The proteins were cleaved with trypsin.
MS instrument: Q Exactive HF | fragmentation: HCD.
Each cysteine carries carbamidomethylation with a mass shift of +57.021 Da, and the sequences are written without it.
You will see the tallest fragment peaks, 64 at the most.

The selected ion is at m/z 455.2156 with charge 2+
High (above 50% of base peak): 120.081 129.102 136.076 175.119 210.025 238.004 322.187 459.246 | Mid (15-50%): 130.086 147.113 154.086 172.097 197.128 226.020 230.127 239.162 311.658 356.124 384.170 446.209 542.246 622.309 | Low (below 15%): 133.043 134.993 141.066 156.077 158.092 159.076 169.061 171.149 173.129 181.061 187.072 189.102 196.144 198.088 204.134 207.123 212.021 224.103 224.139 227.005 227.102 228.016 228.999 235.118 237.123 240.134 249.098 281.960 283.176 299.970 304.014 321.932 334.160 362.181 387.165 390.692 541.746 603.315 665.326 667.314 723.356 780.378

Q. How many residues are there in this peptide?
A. It contains 7 residues.

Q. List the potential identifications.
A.
  EGTYHFR (confident, 99%)

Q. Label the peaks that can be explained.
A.
  136.076 imm(Y)
  459.246 y3
  175.119 y1
  322.187 y2
  120.081 imm(F)
  446.209 prec-H2O^2
  622.309 y4
  311.658 y4^2
  169.061 b2-H2O
  723.356 y5
  159.076 a2
  780.378 y6
  158.092 y1-NH3
  362.181 y5^2
  187.072 b2
  390.692 y6^2

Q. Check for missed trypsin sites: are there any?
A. No missed sites.

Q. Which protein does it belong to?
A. Alanine aminotransferase 1 (GPT, P24298), residues 461 to 467; number of other genes with the same peptide: 1.

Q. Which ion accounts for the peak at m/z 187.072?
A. Peak m/z 187.072 -> b2: the first 2 residues (EG), charge 1+.